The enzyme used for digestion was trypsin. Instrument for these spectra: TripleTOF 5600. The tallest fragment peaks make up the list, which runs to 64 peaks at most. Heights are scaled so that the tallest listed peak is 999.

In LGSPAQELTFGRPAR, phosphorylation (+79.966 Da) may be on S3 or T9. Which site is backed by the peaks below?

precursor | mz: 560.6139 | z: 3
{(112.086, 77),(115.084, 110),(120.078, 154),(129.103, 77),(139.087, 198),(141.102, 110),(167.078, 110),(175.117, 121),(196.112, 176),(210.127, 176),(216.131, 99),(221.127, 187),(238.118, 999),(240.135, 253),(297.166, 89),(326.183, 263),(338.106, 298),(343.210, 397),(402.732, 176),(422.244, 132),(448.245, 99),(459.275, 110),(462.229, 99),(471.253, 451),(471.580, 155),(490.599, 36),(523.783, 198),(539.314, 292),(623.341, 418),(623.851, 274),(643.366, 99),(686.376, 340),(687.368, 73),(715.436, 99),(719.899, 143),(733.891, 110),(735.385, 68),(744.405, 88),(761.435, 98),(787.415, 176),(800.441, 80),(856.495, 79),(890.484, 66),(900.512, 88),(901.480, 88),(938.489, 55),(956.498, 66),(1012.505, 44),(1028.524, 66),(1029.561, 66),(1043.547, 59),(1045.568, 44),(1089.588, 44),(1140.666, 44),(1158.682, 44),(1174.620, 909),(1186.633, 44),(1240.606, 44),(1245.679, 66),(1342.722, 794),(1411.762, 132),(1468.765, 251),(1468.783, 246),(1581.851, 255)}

Modification at S3 explains y11 2+ at 623.341, y10 at 1174.620 and y12 at 1342.722; modification at T9 does not. It is on S3, making the peptide LGS[Phospho]PAQELTFGRPAR.

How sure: 0.99
Fragment assignments: 175.117 [y1]; 343.210 [y3]; 402.732 [y7 2+]; 459.275 [y8 2+]; 523.783 [y9 2+]; 1174.620 [y10]; 1245.679 [y11]; 623.341 [y11 2+]; 1342.722 [y12]; 448.245 [y12 3+]; 338.106 [b3]; 326.183 [y3-NH3]; 539.314 [y5-NH3]; 686.376 [y6-NH3]; 787.415 [y7-NH3]; 900.512 [y8-NH3]; 1029.561 [y9-NH3]; 1411.762 [y13-H3PO4]; 1468.765 [y14-H3PO4]; 240.135 [b3-H3PO4]; 112.086 [imm R-NH3]; 120.078 [imm F]